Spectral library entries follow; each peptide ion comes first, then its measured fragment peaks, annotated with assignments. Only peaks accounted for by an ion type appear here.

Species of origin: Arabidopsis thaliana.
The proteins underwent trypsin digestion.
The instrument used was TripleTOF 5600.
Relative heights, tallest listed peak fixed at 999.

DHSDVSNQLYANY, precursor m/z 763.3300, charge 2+
136.077 298 immonium Y
186.088 59 internal-AN
253.094 97 b2
279.099 151 y2-NH3
296.125 288 y2
340.121 49 b3
349.148 109 y3-H2O
350.136 139 y3-NH3
367.159 168 y3
455.153 151 b4
498.723 73 b9++
513.195 35 y4-NH3
526.227 74 a5
530.224 192 y4
554.220 372 b5
580.257 102 b10++
615.772 81 b11++
623.239 73 b6-H2O
641.255 108 b6
643.311 68 y5
737.281 106 b7-H2O
754.823 51 precursor-NH3++
755.298 160 b7
771.362 30 y6
866.328 78 b8-NH3
883.355 764 b8
968.448 70 a9
972.441 59 y8
978.429 48 b9-H2O
979.411 119 b9-NH3
996.438 999 b9
1131.503 44 a10
1141.479 50 b10-H2O
1159.500 687 b10
1212.517 44 b11-H2O
1230.537 485 b11
1327.547 68 b12-NH3
1344.582 166 b12
Estimated probability: 99%